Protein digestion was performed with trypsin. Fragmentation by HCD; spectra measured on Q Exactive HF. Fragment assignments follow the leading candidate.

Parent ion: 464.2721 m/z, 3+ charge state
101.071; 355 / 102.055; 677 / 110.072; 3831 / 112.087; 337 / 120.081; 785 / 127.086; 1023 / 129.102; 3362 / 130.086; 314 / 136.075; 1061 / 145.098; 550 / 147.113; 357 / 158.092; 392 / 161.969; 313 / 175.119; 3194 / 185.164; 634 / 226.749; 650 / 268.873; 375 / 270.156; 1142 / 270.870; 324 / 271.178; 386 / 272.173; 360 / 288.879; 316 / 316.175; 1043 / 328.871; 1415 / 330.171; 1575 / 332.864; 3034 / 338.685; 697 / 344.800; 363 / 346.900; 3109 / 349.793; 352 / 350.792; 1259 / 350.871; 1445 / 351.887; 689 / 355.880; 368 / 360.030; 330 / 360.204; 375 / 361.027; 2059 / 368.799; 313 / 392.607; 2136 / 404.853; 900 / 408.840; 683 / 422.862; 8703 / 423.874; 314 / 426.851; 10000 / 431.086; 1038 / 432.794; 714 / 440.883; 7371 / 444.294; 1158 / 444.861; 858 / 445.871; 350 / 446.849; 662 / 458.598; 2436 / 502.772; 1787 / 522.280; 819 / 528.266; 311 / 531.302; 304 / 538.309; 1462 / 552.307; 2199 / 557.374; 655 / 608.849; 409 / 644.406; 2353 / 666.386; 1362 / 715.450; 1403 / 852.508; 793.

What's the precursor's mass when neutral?
Neutral mass: 1389.794 Da; formula: (m/z − 1.00728) × 3.

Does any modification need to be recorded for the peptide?
No, none to report.

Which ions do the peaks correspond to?
* 175.119 = y1
* 444.294 = y4
* 557.374 = y5
* 644.406 = y6
* 715.450 = y7
* 852.508 = y8
* 360.204 = y10^3+
* 270.156 = b4^2+
* 338.685 = b5^2+
* 502.772 = b9^2+
* 552.307 = b10^2+
* 608.849 = b11^2+
* 158.092 = y1-NH3
* 271.178 = y2-NH3
* 522.280 = b4-NH3
* 330.171 = b5-NH3^2+
* 458.598 = precursor-NH3^3+
* 102.055 = imm. E
* 110.072 = imm. H
* 112.087 = imm. R-NH3

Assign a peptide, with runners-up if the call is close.
RRPEHASLGVLR
Certainty: 99%
Not ruled out: n/a